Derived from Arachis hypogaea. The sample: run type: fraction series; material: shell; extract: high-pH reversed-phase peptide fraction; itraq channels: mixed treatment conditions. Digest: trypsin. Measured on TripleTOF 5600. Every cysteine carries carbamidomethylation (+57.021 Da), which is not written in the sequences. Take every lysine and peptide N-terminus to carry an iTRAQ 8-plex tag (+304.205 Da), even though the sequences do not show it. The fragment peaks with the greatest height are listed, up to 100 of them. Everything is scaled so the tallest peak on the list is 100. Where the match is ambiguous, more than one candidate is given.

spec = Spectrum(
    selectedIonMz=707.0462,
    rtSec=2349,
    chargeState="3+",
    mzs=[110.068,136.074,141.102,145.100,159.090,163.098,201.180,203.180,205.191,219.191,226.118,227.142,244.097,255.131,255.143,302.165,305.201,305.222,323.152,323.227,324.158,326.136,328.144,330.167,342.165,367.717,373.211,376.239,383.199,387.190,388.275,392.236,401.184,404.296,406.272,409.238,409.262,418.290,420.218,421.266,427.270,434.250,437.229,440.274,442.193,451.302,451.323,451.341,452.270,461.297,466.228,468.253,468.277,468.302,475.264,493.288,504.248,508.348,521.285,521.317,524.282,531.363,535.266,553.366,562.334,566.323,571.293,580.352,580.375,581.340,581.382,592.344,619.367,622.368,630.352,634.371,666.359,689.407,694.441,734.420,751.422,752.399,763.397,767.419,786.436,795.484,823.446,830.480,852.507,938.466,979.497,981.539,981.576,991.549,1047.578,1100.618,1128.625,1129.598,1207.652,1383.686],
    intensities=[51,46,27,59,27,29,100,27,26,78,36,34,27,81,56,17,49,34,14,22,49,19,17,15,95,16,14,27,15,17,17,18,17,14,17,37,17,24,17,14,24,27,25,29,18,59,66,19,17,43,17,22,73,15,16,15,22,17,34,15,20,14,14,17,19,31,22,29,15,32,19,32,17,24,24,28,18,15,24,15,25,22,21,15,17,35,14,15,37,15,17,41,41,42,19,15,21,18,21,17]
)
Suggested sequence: YIITGEFPAGWEK
Est. probability: 99%
Alternatives: n/a
Calculated monoisotopic mass: 2118.1611 Da
Mass error: -20.9 ppm
Share of listed intensity explained: 19%
Bond coverage: 9 of 12
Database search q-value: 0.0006
Neutral mass: 2118.117 Da
Fragment annotation: imm(Y) = 136.074; imm(W) = 159.090; a1 = 440.274; y1 = 451.323; b1 = 468.277; a2 = 553.366; y2 = 580.352; b3 = 694.441; b4 = 795.484; y4 = 823.446; b5 = 852.507; b6 = 981.539; y6 = 991.549; a7 = 1100.618; b7 = 1128.625; b8-H2O = 1207.652